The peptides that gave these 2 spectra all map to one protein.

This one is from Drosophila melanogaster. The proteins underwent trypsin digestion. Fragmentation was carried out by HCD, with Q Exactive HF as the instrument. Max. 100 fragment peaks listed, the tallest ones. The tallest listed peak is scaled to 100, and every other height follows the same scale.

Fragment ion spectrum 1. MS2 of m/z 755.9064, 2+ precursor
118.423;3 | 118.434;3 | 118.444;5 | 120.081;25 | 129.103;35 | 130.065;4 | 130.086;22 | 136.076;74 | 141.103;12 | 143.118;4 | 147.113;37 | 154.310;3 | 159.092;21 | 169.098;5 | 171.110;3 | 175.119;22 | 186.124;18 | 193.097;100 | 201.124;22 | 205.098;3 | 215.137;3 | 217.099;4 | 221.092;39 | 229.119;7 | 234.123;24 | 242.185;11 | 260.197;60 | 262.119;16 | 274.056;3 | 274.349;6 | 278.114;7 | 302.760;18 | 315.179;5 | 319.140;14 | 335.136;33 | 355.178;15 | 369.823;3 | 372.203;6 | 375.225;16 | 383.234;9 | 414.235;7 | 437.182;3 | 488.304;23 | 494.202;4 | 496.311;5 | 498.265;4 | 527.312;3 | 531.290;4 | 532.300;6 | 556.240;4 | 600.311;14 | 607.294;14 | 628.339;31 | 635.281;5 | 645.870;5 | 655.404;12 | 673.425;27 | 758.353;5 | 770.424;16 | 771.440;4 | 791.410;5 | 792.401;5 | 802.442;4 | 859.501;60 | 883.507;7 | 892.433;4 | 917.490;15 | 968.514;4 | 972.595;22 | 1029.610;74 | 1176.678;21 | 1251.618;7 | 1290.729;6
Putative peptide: GYNFGLWK(cam)LDLK
Confidence in the match: fairly confident
Interpreted peaks:
193.097 → a2+
136.076 → Y immonium
1029.610 → y8+
260.197 → y2+
859.501 → y6+
221.092 → b2+
147.113 → y1+
129.103 → y1-H2O+
335.136 → b3+
673.425 → y5+
120.081 → F immonium
234.123 → internal-NF-CO
488.304 → y4+
201.124 → internal-LD-CO
130.086 → y1-NH3+
972.595 → y7+
159.092 → W immonium
1176.678 → y9+
262.119 → internal-NF
375.225 → y3+
600.311 → internal-WK(cam)LD
319.140 → internal-NFG
242.185 → y2-H2O+
1251.618 → b10+
414.235 → internal-K(cam)LD
278.114 → internal-YN
229.119 → internal-LD
372.203 → internal-WK(cam)
1290.729 → y10+
635.281 → b6-NH3+
645.870 → y10++
205.098 → internal-FG

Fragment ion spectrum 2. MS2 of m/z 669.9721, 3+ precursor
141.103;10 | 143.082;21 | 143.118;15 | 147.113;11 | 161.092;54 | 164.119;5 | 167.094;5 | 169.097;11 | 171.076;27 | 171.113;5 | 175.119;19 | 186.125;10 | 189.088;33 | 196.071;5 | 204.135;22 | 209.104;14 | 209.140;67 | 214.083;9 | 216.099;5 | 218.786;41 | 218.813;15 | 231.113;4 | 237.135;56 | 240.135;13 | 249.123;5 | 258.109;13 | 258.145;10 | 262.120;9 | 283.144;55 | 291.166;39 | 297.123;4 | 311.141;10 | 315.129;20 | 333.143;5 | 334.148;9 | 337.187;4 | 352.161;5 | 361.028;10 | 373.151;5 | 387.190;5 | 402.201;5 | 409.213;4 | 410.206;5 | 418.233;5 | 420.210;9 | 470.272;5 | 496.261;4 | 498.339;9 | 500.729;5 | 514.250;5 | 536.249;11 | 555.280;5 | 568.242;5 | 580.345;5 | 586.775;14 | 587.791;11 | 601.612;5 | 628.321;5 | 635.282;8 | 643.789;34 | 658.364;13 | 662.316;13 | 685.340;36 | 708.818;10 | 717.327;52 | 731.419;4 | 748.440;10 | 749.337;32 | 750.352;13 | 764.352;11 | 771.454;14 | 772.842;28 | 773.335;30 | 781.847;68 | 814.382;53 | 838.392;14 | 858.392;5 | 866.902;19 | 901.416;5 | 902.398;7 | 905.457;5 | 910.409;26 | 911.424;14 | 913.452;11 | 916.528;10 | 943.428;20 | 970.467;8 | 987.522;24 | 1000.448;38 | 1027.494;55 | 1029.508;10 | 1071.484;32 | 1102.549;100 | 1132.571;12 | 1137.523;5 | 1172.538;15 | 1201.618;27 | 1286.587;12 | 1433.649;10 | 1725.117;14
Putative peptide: TSSGIEFNTAGH(cam)SNQESGK
Confidence in the match: fairly confident
Interpreted peaks:
781.847 → y14++
161.092 → a2+
717.327 → y13++
291.166 → y3+
1000.448 → y9+
643.789 → y12++
189.088 → b2+
749.337 → y7+
1071.484 → y10+
773.335 → y14-NH3++
772.842 → y14-H2O++
171.076 → b2-H2O+
910.409 → y17++
204.135 → y2+
315.129 → b4-H2O+
943.428 → y8+
866.902 → y16++
1172.538 → y11+
143.118 → internal-GI-CO
838.392 → y15++
586.775 → y11++
258.109 → b3-H2O+
240.135 → internal-SGI-H2O
662.316 → y6+
1286.587 → y12+
536.249 → y10++
147.113 → y1+
708.818 → y13-NH3++
1433.649 → y13+
258.145 → internal-SGI
186.125 → y2-H2O+
420.210 → y4+
262.120 → internal-FN
635.282 → y12-NH3++
402.201 → y4-H2O+
333.143 → b4+
901.416 → y17-H2O++
171.113 → internal-GI
500.729 → y9++
387.190 → internal-SGIE
858.392 → y16-NH3++
216.099 → internal-NT

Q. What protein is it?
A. Voltage-dependent anion-selective channel (porin, Q94920).

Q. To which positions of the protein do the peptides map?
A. GYNFGLWKLDLK (20-31), TSSGIEFNTAGHSNQESGK (34-52).

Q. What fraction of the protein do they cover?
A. The protein has 282 residues and they cover 31 of them (11%).